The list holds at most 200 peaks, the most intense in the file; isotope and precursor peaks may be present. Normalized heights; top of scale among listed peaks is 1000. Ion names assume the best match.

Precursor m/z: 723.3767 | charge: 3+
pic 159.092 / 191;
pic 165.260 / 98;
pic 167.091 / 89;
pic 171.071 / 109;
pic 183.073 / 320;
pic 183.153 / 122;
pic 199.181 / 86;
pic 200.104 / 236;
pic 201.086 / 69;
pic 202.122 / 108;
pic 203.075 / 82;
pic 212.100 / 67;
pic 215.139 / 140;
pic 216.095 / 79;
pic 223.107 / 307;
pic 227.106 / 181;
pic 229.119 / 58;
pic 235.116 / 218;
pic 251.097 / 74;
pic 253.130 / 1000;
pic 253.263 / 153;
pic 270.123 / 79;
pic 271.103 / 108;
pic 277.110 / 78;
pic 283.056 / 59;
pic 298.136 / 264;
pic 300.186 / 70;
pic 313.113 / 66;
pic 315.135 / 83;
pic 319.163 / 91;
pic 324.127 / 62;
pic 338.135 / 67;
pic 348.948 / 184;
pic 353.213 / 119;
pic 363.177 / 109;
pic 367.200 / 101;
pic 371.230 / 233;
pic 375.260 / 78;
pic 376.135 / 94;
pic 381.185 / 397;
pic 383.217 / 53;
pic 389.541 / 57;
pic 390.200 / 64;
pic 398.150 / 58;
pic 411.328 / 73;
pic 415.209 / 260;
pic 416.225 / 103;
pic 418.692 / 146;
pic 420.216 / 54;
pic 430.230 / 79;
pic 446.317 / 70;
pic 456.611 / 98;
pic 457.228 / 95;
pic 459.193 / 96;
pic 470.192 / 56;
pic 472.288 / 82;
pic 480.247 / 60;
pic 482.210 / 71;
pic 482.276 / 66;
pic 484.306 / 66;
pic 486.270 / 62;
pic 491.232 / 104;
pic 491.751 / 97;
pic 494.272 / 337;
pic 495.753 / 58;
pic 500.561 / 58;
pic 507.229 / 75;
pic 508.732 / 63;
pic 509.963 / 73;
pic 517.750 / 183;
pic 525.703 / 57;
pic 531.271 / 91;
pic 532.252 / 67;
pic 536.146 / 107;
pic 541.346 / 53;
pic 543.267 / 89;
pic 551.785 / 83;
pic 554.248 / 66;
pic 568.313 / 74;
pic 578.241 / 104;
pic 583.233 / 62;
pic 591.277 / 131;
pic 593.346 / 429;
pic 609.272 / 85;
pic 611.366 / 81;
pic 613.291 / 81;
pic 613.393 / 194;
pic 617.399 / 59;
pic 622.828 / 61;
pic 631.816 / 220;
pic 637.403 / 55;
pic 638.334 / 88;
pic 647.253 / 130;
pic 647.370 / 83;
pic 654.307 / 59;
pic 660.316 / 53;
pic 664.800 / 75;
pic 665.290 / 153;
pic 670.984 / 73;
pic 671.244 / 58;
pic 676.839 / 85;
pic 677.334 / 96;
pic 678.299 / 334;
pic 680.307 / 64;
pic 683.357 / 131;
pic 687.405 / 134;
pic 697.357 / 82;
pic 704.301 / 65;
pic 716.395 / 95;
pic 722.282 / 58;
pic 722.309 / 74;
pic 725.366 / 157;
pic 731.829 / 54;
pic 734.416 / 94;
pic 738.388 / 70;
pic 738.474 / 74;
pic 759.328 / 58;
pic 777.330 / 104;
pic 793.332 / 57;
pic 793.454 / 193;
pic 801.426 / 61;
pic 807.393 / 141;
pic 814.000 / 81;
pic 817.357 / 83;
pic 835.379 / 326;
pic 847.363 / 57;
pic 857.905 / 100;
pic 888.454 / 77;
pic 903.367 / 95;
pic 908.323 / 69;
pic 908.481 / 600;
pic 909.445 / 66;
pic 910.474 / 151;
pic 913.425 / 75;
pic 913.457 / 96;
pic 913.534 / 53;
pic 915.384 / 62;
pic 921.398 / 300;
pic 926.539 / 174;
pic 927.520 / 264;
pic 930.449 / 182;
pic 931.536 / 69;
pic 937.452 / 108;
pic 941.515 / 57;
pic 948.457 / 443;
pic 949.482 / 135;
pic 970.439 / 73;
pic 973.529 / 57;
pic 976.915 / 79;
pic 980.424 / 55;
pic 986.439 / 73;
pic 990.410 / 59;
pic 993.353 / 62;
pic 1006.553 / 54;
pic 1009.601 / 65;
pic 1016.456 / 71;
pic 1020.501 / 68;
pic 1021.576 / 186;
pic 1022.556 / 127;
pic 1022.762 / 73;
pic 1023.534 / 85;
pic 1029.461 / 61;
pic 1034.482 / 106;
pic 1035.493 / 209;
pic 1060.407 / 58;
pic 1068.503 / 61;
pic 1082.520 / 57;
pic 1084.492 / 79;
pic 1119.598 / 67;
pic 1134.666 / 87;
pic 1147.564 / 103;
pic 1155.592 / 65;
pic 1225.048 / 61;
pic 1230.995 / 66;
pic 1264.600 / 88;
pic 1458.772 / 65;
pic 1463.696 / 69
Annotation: 253.130 y2 +PH; 381.185 y3 +Q; 494.272 y4 +L; 593.346 y5 +V; 793.454 y7 +SL; 908.481 y8 +D; 1021.576 y9 +I; 1134.666 y10 +L; 200.104 b2 +AQ; 777.330 b7; 921.398 b9 +SG; 1034.482 b10 +L; 1147.564 b11 +L; 363.177 y3-H2O; 687.405 y13-H2O++; 759.328 b7-H2O; 847.363 b8-NH3; 903.367 b9-H2O; 1016.456 b10-H2O; 338.135 int. SYS; 371.230 int. SGLL
Assignment: AQPETSYSGLLIDSLVLQPH (0.99)
Mods: none; Calculated mass: 2167.1161 Da; Error: -3.6 ppm; Intensity explained: 24%; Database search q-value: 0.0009; Protein: Laminin subunit beta-2 (Lamb2, Q61292); Taxon: Mus musculus; Precursor neutral mass: 2167.108 Da; Specificity: one end was not made by the enzyme

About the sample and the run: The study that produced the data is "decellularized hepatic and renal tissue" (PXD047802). Material from Mus musculus was analysed. Decellularized scaffolds extracted with 4% CHAPS buffer, urea, on-filter (FASP) trypsin digestion, ZipTip C18 desalting; nanoHPLC 90 min 2–44% acetonitrile gradient on Impact II ESI-QTOF, label-free quantification. The digest was prepared with trypsin. These spectra were measured on impact II.